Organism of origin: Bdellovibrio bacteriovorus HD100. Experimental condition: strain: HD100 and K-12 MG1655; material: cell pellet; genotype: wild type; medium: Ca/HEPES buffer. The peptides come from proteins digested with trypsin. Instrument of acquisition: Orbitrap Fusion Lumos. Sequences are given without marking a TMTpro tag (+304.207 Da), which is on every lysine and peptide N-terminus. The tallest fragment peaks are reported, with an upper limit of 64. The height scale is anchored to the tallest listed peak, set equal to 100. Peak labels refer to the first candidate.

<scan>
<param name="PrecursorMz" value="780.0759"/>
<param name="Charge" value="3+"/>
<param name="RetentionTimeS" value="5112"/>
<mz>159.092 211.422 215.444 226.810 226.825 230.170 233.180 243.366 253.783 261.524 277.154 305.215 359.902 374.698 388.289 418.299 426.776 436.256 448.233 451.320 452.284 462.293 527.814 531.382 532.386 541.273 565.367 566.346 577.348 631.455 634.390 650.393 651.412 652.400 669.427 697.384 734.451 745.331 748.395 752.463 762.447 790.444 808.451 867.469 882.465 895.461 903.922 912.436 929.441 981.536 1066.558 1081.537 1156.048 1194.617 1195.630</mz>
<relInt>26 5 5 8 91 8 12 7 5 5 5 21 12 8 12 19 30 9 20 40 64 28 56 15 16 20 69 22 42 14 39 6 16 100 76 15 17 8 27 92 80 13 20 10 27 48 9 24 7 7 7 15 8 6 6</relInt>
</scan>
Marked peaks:
| m/z | ion |
|---|---|
| 451.320 | y(1) |
| 566.346 | y(2) |
| 697.384 | y(3) |
| 882.465 | y(5) |
| 981.536 | y(6) |
| 748.395 | b(4) |
| 895.461 | b(5) |
| 1081.537 | b(6) |
| 1194.617 | b(7) |
| 867.469 | a(5) |
| 159.092 | imm. W |
| 305.215 | whole tag |
| 1195.630 | b(7) M+1 |
First choice: QSNNFWLYVGQMDK (prob. 0.99)
PTMs: only the fixed ones
Calculated monoisotopic mass: 2337.2073 Da
Matched intensity: 20%
Protein: Uncharacterized protein (Bd2525, Q6MK85)
Taxon: Bdellovibrio bacteriovorus
Precursor neutral mass: 2337.206 Da